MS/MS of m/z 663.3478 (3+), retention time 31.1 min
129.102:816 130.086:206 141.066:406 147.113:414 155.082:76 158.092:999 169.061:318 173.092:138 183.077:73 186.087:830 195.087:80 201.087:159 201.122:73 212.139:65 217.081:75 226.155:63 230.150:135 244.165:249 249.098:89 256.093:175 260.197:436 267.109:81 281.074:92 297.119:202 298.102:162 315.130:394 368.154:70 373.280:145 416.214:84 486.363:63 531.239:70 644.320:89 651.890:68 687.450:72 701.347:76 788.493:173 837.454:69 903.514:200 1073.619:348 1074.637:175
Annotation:
mz,ion
129.10,y1-H2O
130.09,y1-NH3
147.11,y1
158.09,a2
169.06,b2-NH3
173.09,internal AE-CO
183.08,internal AE-H2O
186.09,b2
201.09,internal AE
212.14,internal TK-H2O
217.08,internal DT
230.15,internal TK
260.20,y2
297.12,b3-H2O
298.10,b3-NH3
315.13,b3
368.15,b4-H2O
373.28,y3
416.21,internal ADTK
486.36,y4
651.89,y12^2+
788.49,y7
837.45,y16^2+
903.51,y8
1073.62,y10
Possible identities:
  NAEANADTKGLDTSNLIIK 0.99
Molecular formula: C83H142N24O32
Monoisotopic mass: 1987.0222 Da
Precursor mass error: -0.3 ppm
Cleavages seen: 10 of 18
Neutral mass: 1987.022 Da

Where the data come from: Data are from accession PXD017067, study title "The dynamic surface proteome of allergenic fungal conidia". Experimental condition: organism: Alternaria alternata; material: resting conidia. For digestion, trypsin was used. Acquisition was done on Q Exactive.